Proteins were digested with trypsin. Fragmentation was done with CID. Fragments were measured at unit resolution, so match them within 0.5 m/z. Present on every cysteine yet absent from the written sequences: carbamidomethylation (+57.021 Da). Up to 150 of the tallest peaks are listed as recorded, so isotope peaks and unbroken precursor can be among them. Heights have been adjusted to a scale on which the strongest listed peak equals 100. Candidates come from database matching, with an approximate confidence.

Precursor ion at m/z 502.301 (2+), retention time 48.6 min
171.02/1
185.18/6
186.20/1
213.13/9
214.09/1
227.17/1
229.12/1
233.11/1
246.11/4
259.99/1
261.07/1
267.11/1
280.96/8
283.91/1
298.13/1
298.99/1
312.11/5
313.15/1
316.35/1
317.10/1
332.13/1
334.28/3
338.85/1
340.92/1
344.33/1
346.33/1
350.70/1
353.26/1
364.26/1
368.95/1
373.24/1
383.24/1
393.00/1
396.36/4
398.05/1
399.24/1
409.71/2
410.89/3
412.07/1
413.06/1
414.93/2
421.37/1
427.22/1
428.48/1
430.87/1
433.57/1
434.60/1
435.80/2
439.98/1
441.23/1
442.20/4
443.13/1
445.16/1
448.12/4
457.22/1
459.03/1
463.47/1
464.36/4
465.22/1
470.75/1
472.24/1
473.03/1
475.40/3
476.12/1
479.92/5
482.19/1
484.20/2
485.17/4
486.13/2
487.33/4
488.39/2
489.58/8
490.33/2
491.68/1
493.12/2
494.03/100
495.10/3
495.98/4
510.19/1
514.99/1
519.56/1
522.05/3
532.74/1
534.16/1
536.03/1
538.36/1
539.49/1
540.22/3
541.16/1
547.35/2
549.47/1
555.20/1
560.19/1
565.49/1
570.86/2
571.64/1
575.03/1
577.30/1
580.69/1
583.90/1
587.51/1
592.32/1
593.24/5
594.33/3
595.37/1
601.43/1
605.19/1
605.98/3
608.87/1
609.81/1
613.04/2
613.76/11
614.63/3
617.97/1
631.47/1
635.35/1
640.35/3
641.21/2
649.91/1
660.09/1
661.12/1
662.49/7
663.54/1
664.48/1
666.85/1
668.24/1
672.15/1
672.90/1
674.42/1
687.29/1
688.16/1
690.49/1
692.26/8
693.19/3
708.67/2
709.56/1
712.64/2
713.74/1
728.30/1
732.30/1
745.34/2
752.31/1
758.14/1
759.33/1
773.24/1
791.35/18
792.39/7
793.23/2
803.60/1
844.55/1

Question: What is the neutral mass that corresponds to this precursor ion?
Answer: From (m/z − 1.00728) × 2 we get 1002.587 Da.

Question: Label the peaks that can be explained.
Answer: 185.18 (a2), 213.13 (b2), 246.11 (y2), 312.11 (b3), 540.22 (b5), 541.16 (b5 M+1), 593.24 (y5), 594.33 (y5 M+1), 692.26 (y6), 693.19 (y6 M+1), 791.35 (y7), 792.39 (y7 M+1)

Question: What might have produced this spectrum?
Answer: LVVVEFAAR (99%)

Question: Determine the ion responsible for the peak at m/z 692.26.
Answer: At m/z 692.26: y6, corresponding to the last 6 residues (VEFAAR), charge 1+.

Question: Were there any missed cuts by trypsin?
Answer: Missed cleavages: none.

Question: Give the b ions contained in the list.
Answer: b2, b3 and b5.

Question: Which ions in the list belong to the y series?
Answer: y2, y5, y6 and y7.